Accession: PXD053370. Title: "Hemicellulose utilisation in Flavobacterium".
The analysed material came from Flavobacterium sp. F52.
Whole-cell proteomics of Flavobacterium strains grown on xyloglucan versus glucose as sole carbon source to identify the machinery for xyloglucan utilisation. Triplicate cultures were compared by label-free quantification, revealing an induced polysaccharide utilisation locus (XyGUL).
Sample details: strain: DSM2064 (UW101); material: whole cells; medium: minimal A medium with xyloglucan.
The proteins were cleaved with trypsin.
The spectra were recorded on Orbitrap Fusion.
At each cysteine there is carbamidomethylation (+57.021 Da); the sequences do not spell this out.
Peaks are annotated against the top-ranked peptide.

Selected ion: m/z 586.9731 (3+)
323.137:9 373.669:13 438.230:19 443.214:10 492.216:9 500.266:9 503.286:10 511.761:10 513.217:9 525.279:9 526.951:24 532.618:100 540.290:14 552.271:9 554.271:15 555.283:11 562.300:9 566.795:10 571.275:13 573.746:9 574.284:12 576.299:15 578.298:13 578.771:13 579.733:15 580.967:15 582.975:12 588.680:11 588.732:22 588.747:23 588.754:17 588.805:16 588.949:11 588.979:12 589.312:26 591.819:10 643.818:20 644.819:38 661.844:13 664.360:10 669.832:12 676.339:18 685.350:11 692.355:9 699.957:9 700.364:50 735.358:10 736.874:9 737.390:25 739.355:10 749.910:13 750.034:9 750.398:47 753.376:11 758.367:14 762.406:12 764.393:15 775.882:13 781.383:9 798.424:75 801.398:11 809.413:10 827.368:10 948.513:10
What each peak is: y6 (737.390); y10(2+) (643.818); y11(2+) (700.364); y12(2+) (749.910); y12(3+) (500.266); y13(2+) (798.424); y13(3+) (532.618); b7(2+) (438.230); b8(2+) (511.761); y4-NH3 (562.300); precursor-H2O(3+) (580.967)
Candidate: YPVLHQHFTGWFVK
Estimated confidence: probable, 90%
Mods: none
Chemical formula: C88H119N21O18
Backbone bonds with an ion: 6 of 13